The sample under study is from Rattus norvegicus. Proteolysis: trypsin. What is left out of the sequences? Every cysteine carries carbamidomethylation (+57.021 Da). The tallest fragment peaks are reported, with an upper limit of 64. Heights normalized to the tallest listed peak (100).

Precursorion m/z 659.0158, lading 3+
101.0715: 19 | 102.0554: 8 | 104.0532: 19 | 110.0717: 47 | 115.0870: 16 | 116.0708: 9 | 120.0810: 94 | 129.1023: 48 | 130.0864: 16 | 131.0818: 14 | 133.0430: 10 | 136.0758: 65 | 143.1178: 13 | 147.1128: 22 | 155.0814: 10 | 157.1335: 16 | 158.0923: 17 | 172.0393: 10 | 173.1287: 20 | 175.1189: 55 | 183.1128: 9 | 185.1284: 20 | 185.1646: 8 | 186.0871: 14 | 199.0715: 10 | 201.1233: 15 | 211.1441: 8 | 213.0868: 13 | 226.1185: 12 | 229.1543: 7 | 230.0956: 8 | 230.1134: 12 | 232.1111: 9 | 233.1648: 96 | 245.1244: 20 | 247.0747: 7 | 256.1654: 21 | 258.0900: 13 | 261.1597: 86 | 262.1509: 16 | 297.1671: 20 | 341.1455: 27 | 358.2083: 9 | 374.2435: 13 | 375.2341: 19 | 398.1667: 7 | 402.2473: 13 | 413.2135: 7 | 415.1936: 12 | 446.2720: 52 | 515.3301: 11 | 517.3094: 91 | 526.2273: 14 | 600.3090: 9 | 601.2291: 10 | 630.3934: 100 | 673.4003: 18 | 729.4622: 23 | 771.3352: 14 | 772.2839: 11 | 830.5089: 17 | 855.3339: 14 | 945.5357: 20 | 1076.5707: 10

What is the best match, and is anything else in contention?
- FILPDQGQMDTVIAALSR [0.99]

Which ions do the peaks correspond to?
101.0715  Imm-Q
104.0532  Imm-M
120.0810  Imm-F
157.1335  int. IA-CO
158.0923  y1-NH3
173.1287  int. TV-CO
175.1189  y1
183.1128  int. TV-H2O
185.1284  int. IA
186.0871  int. QG
201.1233  int. TV
211.1441  int. LP
213.0868  int. PD
233.1648  a2
245.1244  y2-NH3
247.0747  int. MD
256.1654  int. IAA
261.1597  b2
262.1509  y2
341.1455  int. PDQ
358.2083  y3-NH3
374.2435  b3
375.2341  y3
398.1667  int. PDQG
446.2720  y4
517.3094  y5
526.2273  int. PDQGQ
630.3934  y6
729.4622  y7
830.5089  y8
945.5357  y9
1076.5707  y10

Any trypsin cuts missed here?
Missed cleavages: none.

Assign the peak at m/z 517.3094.
The identity of the m/z 517.3094 peak is y5: the last 5 residues (AALSR), charge 1+.